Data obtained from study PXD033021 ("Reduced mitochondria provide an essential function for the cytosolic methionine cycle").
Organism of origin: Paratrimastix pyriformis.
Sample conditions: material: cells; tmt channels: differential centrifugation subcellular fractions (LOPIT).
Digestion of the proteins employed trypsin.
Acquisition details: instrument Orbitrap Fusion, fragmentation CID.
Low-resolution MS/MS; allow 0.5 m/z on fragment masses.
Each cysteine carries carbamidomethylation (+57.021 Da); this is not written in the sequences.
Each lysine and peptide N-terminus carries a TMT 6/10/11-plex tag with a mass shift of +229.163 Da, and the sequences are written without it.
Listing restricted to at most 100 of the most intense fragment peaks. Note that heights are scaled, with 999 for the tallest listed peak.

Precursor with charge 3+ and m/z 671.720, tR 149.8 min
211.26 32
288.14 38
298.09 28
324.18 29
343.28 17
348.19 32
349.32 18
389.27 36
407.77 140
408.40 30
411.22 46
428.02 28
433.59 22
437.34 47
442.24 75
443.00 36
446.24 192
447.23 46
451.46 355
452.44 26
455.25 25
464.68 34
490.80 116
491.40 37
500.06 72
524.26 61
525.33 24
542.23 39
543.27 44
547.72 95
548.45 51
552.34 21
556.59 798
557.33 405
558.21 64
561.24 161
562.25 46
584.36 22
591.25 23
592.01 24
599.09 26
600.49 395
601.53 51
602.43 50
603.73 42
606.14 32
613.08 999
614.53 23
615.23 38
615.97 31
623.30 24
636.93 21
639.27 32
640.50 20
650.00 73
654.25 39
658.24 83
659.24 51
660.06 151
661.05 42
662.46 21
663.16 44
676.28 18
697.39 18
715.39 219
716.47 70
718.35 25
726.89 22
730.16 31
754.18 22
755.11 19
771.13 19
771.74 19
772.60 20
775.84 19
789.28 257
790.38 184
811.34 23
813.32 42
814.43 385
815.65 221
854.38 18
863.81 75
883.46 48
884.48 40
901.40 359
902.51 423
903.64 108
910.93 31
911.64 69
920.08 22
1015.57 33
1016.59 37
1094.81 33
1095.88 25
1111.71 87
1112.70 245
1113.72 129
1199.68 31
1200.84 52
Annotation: 288.14 -> y2, 343.28 -> b1, 389.27 -> y3, 407.77 -> b6²⁺, 446.24 -> y4, 447.23 -> y4 13C, 451.46 -> y8²⁺ or b7²⁺, 490.80 -> b8-H2O²⁺, 543.27 -> y5-H2O, 556.59 -> b9²⁺ or y10²⁺, 561.24 -> y5, 562.25 -> y5 13C, 600.49 -> y11²⁺, 613.08 -> b10²⁺, 650.00 -> y12²⁺, 658.24 -> y6-H2O, 676.28 -> y6, 715.39 -> b5, 716.47 -> b5 13C, 726.89 -> b12²⁺, 789.28 -> y7, 814.43 -> b6, 883.46 -> b7-H2O, 901.40 -> b7, 902.51 -> y8, 903.64 -> y8 13C, 1015.57 -> y9, 1111.71 -> b9, 1112.70 -> y10, 1113.72 -> y10 13C, 1199.68 -> y11
Call: LDGSLVSPIILDDGTLR
Conf.: 0.99
Modifications: only the fixed ones
Formula: C86[13C]4H154N21[15N]O29
Calculated mass: 2012.1357 Da
Intensity explained: 65%
Bond coverage: 12 of 16
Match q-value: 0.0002